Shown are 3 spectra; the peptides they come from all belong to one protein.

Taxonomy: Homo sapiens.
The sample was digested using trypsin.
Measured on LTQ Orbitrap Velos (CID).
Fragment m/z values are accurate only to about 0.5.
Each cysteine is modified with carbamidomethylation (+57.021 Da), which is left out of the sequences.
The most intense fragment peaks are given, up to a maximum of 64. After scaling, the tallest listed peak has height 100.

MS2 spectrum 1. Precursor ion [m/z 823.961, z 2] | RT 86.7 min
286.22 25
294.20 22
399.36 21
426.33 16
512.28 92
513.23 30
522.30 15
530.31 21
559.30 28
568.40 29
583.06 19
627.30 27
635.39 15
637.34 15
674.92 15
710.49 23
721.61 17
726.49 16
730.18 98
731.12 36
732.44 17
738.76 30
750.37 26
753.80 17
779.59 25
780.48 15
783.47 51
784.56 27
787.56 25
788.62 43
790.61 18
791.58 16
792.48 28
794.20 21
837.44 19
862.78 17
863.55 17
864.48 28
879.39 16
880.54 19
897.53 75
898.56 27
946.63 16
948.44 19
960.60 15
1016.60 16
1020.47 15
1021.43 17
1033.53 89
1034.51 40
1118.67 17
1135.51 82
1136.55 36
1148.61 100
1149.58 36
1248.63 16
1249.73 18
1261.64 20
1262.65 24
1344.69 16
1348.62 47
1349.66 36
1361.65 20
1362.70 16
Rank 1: AVQSLDK[Label:13C(6)15N(2)]NGVDLLMK[Label:13C(6)15N(2)] - confident, 99%
Assigned peaks:
286.22 25 y2
294.20 22 none
399.36 21 none
426.33 16 none
512.28 92 y4
513.23 30 y4 iso1
522.30 15 none
530.31 21 none
559.30 28 none
568.40 29 b11++
583.06 19 none
627.30 27 y5
635.39 15 none
637.34 15 none
674.92 15 y12++
710.49 23 none
721.61 17 none
726.49 16 y6
730.18 98 none
731.12 36 none
732.44 17 b7-H2O
738.76 30 y13++
750.37 26 b7
753.80 17 none
779.59 25 none
780.48 15 none
783.47 51 y7
784.56 27 y7 iso1
787.56 25 none
788.62 43 y14++
790.61 18 none
791.58 16 none
792.48 28 none
794.20 21 none
837.44 19 none
862.78 17 none
863.55 17 none
864.48 28 b8
879.39 16 y8-H2O
880.54 19 none
897.53 75 y8
898.56 27 y8 iso1
946.63 16 none
948.44 19 none
960.60 15 none
1016.60 16 none
1020.47 15 b10
1021.43 17 none
1033.53 89 y9
1034.51 40 y9 iso1
1118.67 17 none
1135.51 82 b11
1136.55 36 b11 iso1
1148.61 100 y10
1149.58 36 y10 iso1
1248.63 16 b12
1249.73 18 none
1261.64 20 y11
1262.65 24 none
1344.69 16 b13-NH3
1348.62 47 y12
1349.66 36 y12 iso1
1361.65 20 b13
1362.70 16 b13 iso1

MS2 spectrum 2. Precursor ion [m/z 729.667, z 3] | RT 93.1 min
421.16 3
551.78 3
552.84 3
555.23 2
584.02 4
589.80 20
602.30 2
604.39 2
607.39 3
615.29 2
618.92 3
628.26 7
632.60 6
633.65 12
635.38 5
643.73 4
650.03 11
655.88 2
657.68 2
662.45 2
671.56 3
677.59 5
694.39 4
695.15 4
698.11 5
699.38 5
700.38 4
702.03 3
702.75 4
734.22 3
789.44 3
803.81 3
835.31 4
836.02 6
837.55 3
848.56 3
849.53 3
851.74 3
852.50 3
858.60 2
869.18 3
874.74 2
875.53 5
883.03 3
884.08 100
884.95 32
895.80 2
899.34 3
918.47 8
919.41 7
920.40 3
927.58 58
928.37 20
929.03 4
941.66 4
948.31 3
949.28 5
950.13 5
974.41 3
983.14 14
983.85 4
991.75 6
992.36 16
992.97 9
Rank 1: GFESPSDNSSAM[Oxidation]LLQWHEK[Label:13C(6)15N(2)] - confident, 99%
Assigned peaks:
421.16 3 none
551.78 3 none
552.84 3 none
555.23 2 none
584.02 4 none
589.80 20 y15+++
602.30 2 none
604.39 2 none
607.39 3 y4
615.29 2 none
618.92 3 none
628.26 7 none
632.60 6 none
633.65 12 y10++
635.38 5 none
643.73 4 none
650.03 11 none
655.88 2 none
657.68 2 none
662.45 2 none
671.56 3 none
677.59 5 none
694.39 4 none
695.15 4 none
698.11 5 none
699.38 5 none
700.38 4 none
702.03 3 none
702.75 4 none
734.22 3 none
789.44 3 none
803.81 3 none
835.31 4 none
836.02 6 none
837.55 3 none
848.56 3 y6
849.53 3 none
851.74 3 none
852.50 3 none
858.60 2 none
869.18 3 none
874.74 2 none
875.53 5 none
883.03 3 none
884.08 100 y15++ or b16++
884.95 32 none
895.80 2 none
899.34 3 none
918.47 8 y16-H2O++
919.41 7 none
920.40 3 none
927.58 58 y16++
928.37 20 none
929.03 4 none
941.66 4 none
948.31 3 none
949.28 5 none
950.13 5 none
974.41 3 none
983.14 14 y17-H2O++
983.85 4 none
991.75 6 none
992.36 16 y17++
992.97 9 none

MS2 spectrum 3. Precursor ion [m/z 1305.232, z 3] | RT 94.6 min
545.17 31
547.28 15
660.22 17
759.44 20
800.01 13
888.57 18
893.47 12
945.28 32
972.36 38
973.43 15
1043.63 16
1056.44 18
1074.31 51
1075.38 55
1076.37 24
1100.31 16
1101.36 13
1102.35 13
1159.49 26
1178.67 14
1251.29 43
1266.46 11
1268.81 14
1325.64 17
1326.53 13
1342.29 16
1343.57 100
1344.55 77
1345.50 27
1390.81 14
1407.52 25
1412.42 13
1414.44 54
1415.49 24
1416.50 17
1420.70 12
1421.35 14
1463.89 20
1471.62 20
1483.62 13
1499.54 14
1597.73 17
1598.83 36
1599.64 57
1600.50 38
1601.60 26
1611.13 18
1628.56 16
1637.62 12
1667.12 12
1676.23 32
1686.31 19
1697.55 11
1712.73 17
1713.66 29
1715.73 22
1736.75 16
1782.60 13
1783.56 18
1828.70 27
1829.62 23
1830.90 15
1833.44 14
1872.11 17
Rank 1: K[Label:13C(6)15N(2)]VDVDEYDENK[Label:13C(6)15N(2)]FVDEEDGGDGQAGPDEGEVDSCLR[Label:13C(6)15N(4)] - confident, 99%
Assigned peaks:
545.17 31 y4
547.28 15 b5-H2O
660.22 17 y5
759.44 20 y6
800.01 13 none
888.57 18 y7
893.47 12 none
945.28 32 y8
972.36 38 b8 or y19++
973.43 15 none
1043.63 16 b17++
1056.44 18 y9-H2O
1074.31 51 y9
1075.38 55 none
1076.37 24 none
1100.31 16 b19++
1101.36 13 none
1102.35 13 none
1159.49 26 none
1178.67 14 none
1251.29 43 none
1266.46 11 none
1268.81 14 none
1325.64 17 none
1326.53 13 none
1342.29 16 none
1343.57 100 y12
1344.55 77 y12 iso1
1345.50 27 none
1390.81 14 none
1407.52 25 y26++
1412.42 13 none
1414.44 54 y13
1415.49 24 y13 iso1
1416.50 17 none
1420.70 12 b26++
1421.35 14 none
1463.89 20 none
1471.62 20 y27++
1483.62 13 none
1499.54 14 none
1597.73 17 b13
1598.83 36 none
1599.64 57 y15
1600.50 38 y15 iso1
1601.60 26 none
1611.13 18 y29++
1628.56 16 none
1637.62 12 none
1667.12 12 none
1676.23 32 b31-H2O++
1686.31 19 none
1697.55 11 y16-NH3
1712.73 17 b14
1713.66 29 none
1715.73 22 none
1736.75 16 none
1782.60 13 y32++
1783.56 18 none
1828.70 27 y18
1829.62 23 y18 iso1
1830.90 15 y33-H2O++
1833.44 14 none
1872.11 17 none

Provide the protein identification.
Actin-related protein 2/3 complex subunit 5 (ARPC5, O15511).

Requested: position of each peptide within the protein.
KVDVDEYDENKFVDEEDGGDGQAGPDEGEVDSCLR (13-47), AVQSLDKNGVDLLMK (94-108), GFESPSDNSSAMLLQWHEK (113-131).

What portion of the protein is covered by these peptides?
46% (69 of 151 residues).